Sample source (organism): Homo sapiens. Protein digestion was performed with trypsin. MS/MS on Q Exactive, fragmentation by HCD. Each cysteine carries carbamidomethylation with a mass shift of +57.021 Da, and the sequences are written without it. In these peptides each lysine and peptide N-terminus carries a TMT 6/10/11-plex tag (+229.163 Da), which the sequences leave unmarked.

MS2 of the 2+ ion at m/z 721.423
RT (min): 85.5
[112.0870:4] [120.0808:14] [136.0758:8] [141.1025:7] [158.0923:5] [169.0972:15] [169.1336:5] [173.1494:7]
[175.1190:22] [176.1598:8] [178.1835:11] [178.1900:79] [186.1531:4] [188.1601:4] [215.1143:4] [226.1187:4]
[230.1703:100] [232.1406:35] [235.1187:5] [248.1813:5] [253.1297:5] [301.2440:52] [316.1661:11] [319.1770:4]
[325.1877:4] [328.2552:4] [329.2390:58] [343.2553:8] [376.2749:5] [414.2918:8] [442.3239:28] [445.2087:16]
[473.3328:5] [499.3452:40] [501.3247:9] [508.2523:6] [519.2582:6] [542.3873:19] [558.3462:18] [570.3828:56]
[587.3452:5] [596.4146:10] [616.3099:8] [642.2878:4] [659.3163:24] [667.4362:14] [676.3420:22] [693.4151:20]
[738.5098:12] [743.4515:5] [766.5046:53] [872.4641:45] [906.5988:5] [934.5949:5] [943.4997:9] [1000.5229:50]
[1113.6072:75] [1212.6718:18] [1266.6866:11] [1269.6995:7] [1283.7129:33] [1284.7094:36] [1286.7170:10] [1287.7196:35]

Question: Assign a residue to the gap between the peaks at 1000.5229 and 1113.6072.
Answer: Gap 113.0843: leucine or isoleucine (L/I), residue mass 113.0841.

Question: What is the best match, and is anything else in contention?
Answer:
* VLGAPVPAFEGR - 0.99

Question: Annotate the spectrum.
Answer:
- immonium R-NH3, 112.0870
- immonium F, 120.0808
- int(AP-CO), 141.1025
- y1-NH3, 158.0923
- int(AP), 169.0972
- y1, 175.1190
- y2-NH3, 215.1143
- int(GAP), 226.1187
- intact tag, 230.1703
- y2, 232.1406
- a1, 301.2440
- int(PAF), 316.1661
- int(GAPV), 325.1877
- b1, 329.2390
- b2, 442.3239
- int(PAFE), 445.2087
- b3, 499.3452
- y4, 508.2523
- a4, 542.3873
- b4, 570.3828
- y6-NH3, 659.3163
- b5, 667.4362
- y6, 676.3420
- a6, 738.5098
- b6, 766.5046
- y8, 872.4641
- a8, 906.5988
- b8, 934.5949
- y9, 943.4997
- y10, 1000.5229
- y11, 1113.6072

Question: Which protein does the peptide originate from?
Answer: Agrin (AGRN, O00468), residues 1369 to 1380.